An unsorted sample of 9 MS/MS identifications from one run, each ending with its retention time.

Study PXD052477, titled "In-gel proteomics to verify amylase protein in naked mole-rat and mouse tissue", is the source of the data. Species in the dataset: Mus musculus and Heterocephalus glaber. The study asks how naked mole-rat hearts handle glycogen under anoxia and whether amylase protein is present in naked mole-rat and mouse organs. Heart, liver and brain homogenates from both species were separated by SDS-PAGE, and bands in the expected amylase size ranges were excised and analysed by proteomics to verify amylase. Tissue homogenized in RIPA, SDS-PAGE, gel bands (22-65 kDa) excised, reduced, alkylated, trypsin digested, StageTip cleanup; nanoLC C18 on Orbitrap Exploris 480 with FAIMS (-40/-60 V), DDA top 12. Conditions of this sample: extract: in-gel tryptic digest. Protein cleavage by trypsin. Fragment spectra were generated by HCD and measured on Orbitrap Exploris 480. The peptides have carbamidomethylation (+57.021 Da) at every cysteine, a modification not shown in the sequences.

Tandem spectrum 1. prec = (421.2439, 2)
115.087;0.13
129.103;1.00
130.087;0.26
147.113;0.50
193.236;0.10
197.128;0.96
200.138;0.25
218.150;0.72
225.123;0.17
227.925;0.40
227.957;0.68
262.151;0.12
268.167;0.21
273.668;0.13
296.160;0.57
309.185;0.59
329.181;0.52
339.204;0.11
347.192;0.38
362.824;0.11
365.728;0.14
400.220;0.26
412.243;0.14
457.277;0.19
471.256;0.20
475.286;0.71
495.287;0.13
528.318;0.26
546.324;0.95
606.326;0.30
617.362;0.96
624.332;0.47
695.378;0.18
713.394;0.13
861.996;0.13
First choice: (-17.03)-QLAAKEAK
Estimated probability: 99%
Peak identities:
y_1	147.11
y_2	218.15
y_3	347.19
y_4	475.29
y_5	546.32
y_5 2+	273.67
y_6	617.36
y_6 2+	309.19
y_7 2+	365.73
b_2	225.12
b_3	296.16
b_5	495.29
b_6	624.33
b_7	695.38
y_1-H2O	129.10
y_1-NH3	130.09
y_2-H2O	200.14
y_3-H2O	329.18
y_4-H2O	457.28
y_5-H2O	528.32
b_6-H2O	606.33
a_2	197.13
a_3	268.17
precursor-H2O 2+	412.24
int(AAKE)	400.22
tR = 15.6 min

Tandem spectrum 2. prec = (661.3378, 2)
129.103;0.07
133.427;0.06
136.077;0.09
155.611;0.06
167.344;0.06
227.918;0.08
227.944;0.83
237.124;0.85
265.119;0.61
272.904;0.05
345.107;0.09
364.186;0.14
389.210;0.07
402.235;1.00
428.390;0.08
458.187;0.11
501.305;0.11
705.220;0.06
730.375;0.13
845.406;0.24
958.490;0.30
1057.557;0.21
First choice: TYVLDNDVPSAK
Estimated probability: 99%
Peak identities:
y_4	402.24
y_5	501.31
y_7	730.38
y_8	845.41
y_9	958.49
y_10	1057.56
b_2	265.12
b_3	364.19
y_1-H2O	129.10
a_2	237.12
int(DND)	345.11
int(LDND)	458.19
Y immonium	136.08
tR = 33.1 min

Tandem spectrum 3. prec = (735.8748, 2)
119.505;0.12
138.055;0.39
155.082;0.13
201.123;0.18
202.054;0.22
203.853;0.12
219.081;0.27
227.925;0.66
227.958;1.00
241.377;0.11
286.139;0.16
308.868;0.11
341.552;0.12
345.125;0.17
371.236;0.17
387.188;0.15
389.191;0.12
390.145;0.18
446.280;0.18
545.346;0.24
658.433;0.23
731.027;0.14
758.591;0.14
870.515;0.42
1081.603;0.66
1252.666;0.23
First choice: AM(+15.99)GNPNPDIVWLK
Estimated probability: 99%
Peak identities:
y_3	446.28
y_4	545.35
y_5	658.43
y_7	870.52
y_9	1081.60
y_11	1252.67
b_2	219.08
b_4	390.15
b_2-CH4SO	155.08
tR = 43.1 min

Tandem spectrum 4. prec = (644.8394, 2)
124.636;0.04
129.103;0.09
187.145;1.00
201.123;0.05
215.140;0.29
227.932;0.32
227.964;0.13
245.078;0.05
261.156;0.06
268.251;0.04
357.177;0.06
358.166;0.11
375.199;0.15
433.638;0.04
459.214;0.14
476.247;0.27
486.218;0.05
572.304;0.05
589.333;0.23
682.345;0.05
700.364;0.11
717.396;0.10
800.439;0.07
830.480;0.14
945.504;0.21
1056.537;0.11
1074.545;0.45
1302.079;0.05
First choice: TLEDLQLTNNK
Estimated probability: 99%
Peak identities:
y_2	261.16
y_3	375.20
y_4	476.25
y_5	589.33
y_6	717.40
y_7	830.48
y_8	945.50
y_9	1074.55
b_2	215.14
b_4	459.21
b_6	700.36
y_1-H2O	129.10
y_5-NH3	572.30
y_9-H2O	1056.54
b_6-H2O	682.35
a_2	187.15
int(ED)	245.08
int(DLQ)	357.18
int(EDLQ)	486.22
tR = 35.2 min

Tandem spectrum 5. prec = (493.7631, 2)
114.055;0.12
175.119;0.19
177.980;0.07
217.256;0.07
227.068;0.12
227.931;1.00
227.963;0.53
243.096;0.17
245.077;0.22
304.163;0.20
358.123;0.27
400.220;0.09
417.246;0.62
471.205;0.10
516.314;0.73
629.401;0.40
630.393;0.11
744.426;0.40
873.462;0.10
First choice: (+42.01)-AEDLVLER
Estimated probability: 99%
Peak identities:
y_1	175.12
y_2	304.16
y_3	417.25
y_4	516.31
y_5	629.40
y_6	744.43
y_7	873.46
b_1	114.06
b_2	243.10
b_3	358.12
b_4	471.21
y_3-NH3	400.22
int(ED-H2O)	227.07
int(ED)	245.08
tR = 42.0 min

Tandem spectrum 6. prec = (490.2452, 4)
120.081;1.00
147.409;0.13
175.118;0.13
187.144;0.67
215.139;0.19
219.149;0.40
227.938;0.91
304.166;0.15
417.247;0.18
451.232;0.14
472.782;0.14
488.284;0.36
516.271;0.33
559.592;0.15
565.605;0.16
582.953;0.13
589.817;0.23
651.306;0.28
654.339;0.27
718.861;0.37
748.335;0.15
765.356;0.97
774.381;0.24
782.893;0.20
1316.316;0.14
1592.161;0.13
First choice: FVM(+15.99)QEEFSRDGKALER
Estimated probability: 90%
Peak identities:
y_1	175.12
y_2	304.17
y_3	417.25
y_4	488.28
y_10 2+	589.82
y_11 2+	654.34
y_12 2+	718.86
y_13 2+	782.89
y_13-NH3 2+	774.38
a_2	219.15
F immonium	120.08
tR = 28.8 min

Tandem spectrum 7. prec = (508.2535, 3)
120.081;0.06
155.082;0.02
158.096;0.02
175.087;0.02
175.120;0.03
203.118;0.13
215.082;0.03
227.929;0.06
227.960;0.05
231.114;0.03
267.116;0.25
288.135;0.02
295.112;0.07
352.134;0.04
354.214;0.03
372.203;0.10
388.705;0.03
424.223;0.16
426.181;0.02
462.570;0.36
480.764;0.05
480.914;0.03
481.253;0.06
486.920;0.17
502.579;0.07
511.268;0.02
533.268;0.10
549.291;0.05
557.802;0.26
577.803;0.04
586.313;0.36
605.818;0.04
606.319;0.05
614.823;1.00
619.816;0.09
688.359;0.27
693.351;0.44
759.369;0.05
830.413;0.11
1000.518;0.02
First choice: M(+15.99)FGGPGIASRPSSSR
Estimated probability: 99%
Peak identities:
y_1	175.12
y_5	533.27
y_7 2+	388.71
y_8 2+	424.22
y_9 2+	480.76
y_11 2+	557.80
y_12 2+	586.31
y_13 2+	614.82
y_14 2+	688.36
b_2	295.11
b_3	352.13
y_7-NH3	759.37
y_8-NH3	830.41
y_10-NH3	1000.52
y_11-NH3 2+	549.29
y_12-NH3 2+	577.80
y_13-H2O 2+	605.82
b_2-CH4SO	231.11
b_3-CH4SO	288.14
a_2	267.12
precursor-CH4SO 3+	486.92
precursor-NH3 3+	502.58
int(GP)	155.08
F immonium	120.08
y_13-H2O 2+ 13C	606.32
tR = 23.8 min

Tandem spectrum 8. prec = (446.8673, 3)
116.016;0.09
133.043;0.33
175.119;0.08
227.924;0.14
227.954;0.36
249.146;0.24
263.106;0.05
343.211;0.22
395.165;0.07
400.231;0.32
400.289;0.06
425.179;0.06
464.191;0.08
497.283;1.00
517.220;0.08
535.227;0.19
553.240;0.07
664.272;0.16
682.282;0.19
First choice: EQHSAECPGPAR
Estimated probability: 99%
Peak identities:
y_1	175.12
y_3	343.21
y_4	400.23
y_5	497.28
y_5 2+	249.15
b_3	395.17
b_5	553.24
b_6	682.28
b_4-H2O	464.19
b_5-H2O	535.23
b_6-H2O	664.27
int(HSAE)	425.18
C(cam) immonium	133.04
tR = 9.7 min

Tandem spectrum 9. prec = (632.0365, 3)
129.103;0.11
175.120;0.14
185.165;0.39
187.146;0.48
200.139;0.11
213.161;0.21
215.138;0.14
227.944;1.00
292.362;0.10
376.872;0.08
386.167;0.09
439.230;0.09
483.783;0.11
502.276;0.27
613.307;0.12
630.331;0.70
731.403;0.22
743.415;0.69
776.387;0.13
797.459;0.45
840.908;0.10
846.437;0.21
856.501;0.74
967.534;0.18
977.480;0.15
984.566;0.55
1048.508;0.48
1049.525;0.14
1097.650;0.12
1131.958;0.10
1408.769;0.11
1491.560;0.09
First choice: VIEKAQQIQLLQNNVR
Estimated probability: 99%
Peak identities:
y_1	175.12
y_4	502.28
y_5	630.33
y_6	743.42
y_7	856.50
y_8	984.57
y_9	1097.65
b_2	213.16
b_7	797.46
y_5-NH3	613.31
y_8-NH3	967.53
a_2	185.17
int(KA)	200.14
tR = 37.6 min